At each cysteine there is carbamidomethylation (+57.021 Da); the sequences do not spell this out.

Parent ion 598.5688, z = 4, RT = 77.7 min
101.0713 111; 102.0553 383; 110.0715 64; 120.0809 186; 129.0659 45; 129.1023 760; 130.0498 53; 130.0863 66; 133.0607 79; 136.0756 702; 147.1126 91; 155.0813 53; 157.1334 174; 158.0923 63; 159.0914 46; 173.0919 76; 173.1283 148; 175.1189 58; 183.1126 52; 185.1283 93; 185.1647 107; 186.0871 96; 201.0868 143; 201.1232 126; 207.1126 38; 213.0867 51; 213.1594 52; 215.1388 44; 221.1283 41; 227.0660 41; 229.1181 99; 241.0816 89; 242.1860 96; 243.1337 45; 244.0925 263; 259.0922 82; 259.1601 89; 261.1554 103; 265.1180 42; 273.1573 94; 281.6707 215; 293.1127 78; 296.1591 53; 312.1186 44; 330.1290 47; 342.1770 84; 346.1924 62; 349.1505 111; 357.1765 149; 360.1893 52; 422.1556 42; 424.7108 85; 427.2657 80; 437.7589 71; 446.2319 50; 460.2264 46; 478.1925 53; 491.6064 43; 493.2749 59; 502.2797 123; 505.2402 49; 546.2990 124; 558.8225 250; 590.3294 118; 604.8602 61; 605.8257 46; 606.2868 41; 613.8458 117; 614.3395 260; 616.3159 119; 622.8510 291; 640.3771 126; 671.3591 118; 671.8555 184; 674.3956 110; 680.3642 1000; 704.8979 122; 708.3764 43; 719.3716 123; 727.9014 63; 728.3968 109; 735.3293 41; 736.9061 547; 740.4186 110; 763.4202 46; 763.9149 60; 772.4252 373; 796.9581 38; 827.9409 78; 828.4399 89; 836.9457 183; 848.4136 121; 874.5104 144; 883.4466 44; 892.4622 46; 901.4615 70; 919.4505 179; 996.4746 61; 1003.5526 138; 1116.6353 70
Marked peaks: {"147.1126": "y1 +K", "261.1554": "y2 +N", "546.2990": "y4 +RE", "674.3956": "y5 +K", "874.5104": "y7 +TV", "437.7589": "y7²⁺", "1003.5526": "y8 +E", "502.2797": "y8²⁺", "1116.6353": "y9 +L", "558.8225": "y9²⁺", "622.8510": "y10²⁺ +Q", "680.3642": "y11²⁺ +D", "736.9061": "y12²⁺ +L", "491.6064": "y12³⁺", "772.4252": "y13²⁺ +A", "836.9457": "y14²⁺ +E", "901.4615": "y15²⁺ +E", "242.1860": "b2 +LK", "427.2657": "b4 +NA", "590.3294": "b5 +Y", "719.3716": "b6 +E", "360.1893": "b6²⁺", "848.4136": "b7 +E", "424.7108": "b7²⁺", "919.4505": "b8 +A", "460.2264": "b8²⁺", "129.1023": "y1-H2O", "130.0863": "y1-NH3", "493.2749": "y8-H2O²⁺", "613.8458": "y10-H2O²⁺", "614.3395": "y10-NH3²⁺", "671.3591": "y11-H2O²⁺", "671.8555": "y11-NH3²⁺", "727.9014": "y12-H2O²⁺", "728.3968": "y12-NH3²⁺", "763.4202": "y13-H2O²⁺", "763.9149": "y13-NH3²⁺", "827.9409": "y14-H2O²⁺", "828.4399": "y14-NH3²⁺", "892.4622": "y15-H2O²⁺", "157.1334": "internal AL-CO", "158.0923": "internal NA-CO", "173.0919": "internal EA-CO", "173.1283": "internal TV-CO", "183.1126": "internal TV-H2O", "185.1283": "internal AL", "186.0871": "internal NA", "201.0868": "internal EA", "201.1232": "internal TV", "215.1388": "internal LE-CO", "229.1181": "internal LD", "241.0816": "internal EE-H2O", "243.1337": "internal LE", "244.0925": "internal DQ", "259.0922": "internal EE", "265.1180": "internal YE-CO", "293.1127": "internal YE", "312.1186": "internal EEA-H2O", "330.1290": "internal EEA", "349.1505": "internal NAY", "357.1765": "internal LDQ", "422.1556": "internal YEE", "478.1925": "internal NAYE", "101.0713": "immonium Q", "102.0553": "immonium E", "136.0756": "immonium Y"}
Proposed sequence: LKNAYEEALDQLETVKRENK, probability 0.99
Calculated mass: 2390.2442 Da
Precursor mass error: +0.8 ppm
Bonds covered: 15 of 19
Protein: Myosin-3 (MYH3, P11055)
Protein positions: 1485-1504
Protein's organism: Homo sapiens
Measured neutral mass: 2390.246 Da

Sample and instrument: The specimen is from Homo sapiens. Protease for the digest: trypsin. Fragmentation: HCD.